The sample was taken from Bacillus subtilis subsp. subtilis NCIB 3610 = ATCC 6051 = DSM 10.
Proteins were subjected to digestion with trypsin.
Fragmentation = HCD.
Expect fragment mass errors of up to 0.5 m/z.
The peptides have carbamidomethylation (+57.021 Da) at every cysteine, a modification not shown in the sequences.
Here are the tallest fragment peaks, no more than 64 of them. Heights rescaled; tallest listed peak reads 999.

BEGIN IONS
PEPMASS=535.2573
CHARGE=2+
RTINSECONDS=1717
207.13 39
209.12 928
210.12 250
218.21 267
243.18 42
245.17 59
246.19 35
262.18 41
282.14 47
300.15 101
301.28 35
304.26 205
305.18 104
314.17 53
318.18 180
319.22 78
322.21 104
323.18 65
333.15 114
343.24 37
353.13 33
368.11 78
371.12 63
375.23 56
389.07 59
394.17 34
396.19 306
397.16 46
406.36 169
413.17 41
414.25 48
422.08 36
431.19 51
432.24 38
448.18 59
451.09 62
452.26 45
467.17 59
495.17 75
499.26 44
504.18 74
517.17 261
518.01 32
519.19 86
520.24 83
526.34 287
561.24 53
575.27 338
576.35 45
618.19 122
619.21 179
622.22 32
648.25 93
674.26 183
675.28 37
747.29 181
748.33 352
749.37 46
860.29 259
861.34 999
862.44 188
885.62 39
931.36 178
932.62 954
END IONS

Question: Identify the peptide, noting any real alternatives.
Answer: [Gln->pyro-Glu]-QFHVAEAER (prob. 99%)

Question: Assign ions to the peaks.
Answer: 304.26 y2 | 368.11 a3 | 375.23 y3 | 396.19 b3 | 397.16 b3 M+1 | 406.36 y7^2 | 495.17 b4 | 504.18 y4 | 526.34 parent-H2O^2 | 575.27 y5 | 576.35 y5 M+1 | 674.26 y6 | 675.28 y6 M+1 | 748.33 b7-H2O